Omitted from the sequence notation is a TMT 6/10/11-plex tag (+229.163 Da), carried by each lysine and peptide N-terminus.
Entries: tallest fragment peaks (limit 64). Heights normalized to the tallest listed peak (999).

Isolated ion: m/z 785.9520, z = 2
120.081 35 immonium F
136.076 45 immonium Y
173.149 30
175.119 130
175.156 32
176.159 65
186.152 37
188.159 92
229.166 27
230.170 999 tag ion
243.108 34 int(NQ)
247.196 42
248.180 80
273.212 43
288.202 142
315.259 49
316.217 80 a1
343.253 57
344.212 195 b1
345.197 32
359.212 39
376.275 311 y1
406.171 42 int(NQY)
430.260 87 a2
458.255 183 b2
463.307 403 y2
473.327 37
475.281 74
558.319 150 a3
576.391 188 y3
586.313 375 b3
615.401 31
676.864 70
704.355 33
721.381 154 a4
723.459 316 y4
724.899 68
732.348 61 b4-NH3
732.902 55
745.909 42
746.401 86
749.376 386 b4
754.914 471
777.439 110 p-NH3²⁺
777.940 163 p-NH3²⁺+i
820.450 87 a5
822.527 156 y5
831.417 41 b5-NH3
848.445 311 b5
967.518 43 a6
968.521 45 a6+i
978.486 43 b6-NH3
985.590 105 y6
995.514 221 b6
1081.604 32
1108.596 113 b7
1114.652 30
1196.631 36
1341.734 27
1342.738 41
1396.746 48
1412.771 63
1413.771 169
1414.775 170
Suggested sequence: NNQYVFISK (99%)
PTMs: only the fixed ones
Chemical formula: C67[13C]8H117N15[15N]2O19
Monoisotopic mass: 1569.8921 Da
Explained intensity: 69%
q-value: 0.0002
From protein: GH11385p (Irc, Q9VEP8)
Protein positions: 482-490
Residues whose order the peaks leave open: none

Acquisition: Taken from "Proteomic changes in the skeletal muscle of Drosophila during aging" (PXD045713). Source organism: Drosophila melanogaster. Protease used: trypsin. These are HCD spectra acquired on Orbitrap Fusion.